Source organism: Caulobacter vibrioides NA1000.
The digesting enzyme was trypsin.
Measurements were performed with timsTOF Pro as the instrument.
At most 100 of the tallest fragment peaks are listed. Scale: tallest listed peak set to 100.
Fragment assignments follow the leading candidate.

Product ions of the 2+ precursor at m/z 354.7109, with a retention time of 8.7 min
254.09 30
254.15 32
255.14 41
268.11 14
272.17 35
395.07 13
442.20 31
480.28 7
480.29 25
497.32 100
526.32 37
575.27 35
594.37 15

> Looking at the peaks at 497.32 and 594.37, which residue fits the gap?
Spacing 97.05 -> proline (P), residue mass 97.05.

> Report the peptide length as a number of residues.
It contains 7 residues.

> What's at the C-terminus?
The residue is arginine (R).

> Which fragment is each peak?
272.17 (y2), 497.32 (y4), 594.37 (y5), 255.14 (y2-NH3), 480.29 (y4-NH3)

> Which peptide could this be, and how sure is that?
GGPPKPR (secure)